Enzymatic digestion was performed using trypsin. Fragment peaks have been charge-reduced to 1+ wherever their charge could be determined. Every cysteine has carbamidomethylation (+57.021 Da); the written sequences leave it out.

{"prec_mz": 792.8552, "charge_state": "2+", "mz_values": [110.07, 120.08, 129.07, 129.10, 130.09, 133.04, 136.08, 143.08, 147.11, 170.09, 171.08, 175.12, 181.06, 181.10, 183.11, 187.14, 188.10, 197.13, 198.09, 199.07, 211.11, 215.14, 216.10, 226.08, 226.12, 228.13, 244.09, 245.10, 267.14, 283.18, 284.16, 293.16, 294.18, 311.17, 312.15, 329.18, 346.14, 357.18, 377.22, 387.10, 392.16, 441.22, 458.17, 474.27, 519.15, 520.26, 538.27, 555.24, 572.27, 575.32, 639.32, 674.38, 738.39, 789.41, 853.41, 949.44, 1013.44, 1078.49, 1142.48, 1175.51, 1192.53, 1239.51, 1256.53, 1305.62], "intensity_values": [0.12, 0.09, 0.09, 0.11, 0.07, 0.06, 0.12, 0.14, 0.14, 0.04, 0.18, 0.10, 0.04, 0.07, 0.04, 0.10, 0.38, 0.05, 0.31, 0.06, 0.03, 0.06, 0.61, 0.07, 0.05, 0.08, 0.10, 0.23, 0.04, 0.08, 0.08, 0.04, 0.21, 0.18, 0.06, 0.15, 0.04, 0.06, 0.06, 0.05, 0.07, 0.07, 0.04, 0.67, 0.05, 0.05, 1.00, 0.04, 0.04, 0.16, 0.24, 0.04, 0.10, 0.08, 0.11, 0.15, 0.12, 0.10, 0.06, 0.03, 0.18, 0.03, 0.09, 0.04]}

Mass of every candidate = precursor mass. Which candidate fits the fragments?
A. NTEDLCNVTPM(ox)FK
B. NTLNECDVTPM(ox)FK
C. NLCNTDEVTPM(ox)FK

B fits best.

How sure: 0.99
Ions assigned: immonium F (120.08); y1-H2O (129.10); y1-NH3 (130.09); immonium C(cam) (133.04); y1 (147.11); int. TL-CO (187.14); a2 (188.10); int. TL-H2O (197.13); b2-H2O (198.09); b2-NH3 (199.07); int. TL (215.14); b2 (216.10); int. NE-H2O (226.08); int. LN (228.13); int. NE (244.09); int. PM(ox) (245.10); y2 (294.18); b3-H2O (311.17); b3-NH3 (312.15); b3 (329.18); int. LNE (357.18); y3-CH4SO (377.22); int. PM(ox)F (392.16); y3 (441.22); y4-CH4SO (474.27); int. NECD (519.15); y4-H2O (520.26); y4 (538.27); b5-NH3 (555.24); b5 (572.27); y5-CH4SO (575.32); y5 (639.32); y6-CH4SO (674.38); y6 (738.39); y7-CH4SO (789.41); y7 (853.41); y8-CH4SO (949.44); y8 (1013.44); y9-CH4SO (1078.49); y9 (1142.48); y10-CH4SO (1192.53); y10-NH3 (1239.51); y10 (1256.53); y11-CH4SO (1305.62)